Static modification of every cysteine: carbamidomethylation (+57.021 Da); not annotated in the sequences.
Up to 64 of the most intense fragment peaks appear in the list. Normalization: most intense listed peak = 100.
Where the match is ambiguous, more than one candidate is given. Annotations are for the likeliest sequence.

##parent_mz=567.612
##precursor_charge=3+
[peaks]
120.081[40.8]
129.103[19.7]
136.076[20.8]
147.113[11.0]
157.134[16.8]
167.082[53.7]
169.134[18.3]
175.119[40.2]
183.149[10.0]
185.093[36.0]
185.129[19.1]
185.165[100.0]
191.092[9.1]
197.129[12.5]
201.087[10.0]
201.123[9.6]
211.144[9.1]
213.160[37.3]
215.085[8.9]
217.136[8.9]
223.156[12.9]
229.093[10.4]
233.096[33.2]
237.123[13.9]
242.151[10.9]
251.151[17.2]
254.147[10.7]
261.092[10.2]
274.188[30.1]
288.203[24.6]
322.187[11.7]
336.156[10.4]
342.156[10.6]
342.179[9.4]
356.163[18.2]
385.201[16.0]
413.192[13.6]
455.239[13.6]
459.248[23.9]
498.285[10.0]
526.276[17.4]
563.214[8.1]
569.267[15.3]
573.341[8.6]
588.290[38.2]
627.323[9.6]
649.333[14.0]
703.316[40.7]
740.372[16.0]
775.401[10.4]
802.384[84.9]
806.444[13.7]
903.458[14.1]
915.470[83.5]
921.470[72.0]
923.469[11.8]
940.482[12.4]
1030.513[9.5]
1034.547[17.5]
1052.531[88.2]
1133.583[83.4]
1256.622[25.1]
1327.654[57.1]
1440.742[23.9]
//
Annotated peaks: 175.119 is y(1) +R | 322.187 is y(2) +F | 459.248 is y(3) +H | 588.290 is y(4) +E | 703.316 is y(5) +D | 802.384 is y(6) +V | 915.470 is y(7) +L | 1052.531 is y(8) +H | 1256.622 is y(10) +GF | 1327.654 is y(11) +A | 1440.742 is y(12) +L | 261.092 is b(2) +EM | 356.163 is b(3)-18 | 233.096 is a(2) | 242.151 is int(LAG) | 342.156 is int(GFH) | 413.192 is int(AGFH) | 455.239 is int(GFHL) | 120.081 is immonium F
Proposed peptides:
1. EMLAGFHLVDEHFR [99%]
Mods: none | Share of listed intensity explained: 42% | Backbone bonds with an ion: 11 of 13 | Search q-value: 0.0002 | From protein: Glucose-6-phosphate isomerase (pgi, A0ABY3Z9F7) | Organism: Streptomyces rimosus | Neutral mass: 1699.814 Da

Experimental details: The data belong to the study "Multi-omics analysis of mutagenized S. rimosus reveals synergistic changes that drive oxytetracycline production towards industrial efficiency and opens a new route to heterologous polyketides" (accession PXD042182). The sample was taken from Streptomyces rimosus subsp. rimosus. Conditions of this sample: material: cells. The enzyme used for digestion was trypsin. Mass spectrometer: Q Exactive HF. Note that fragments of known charge are reported as if singly charged.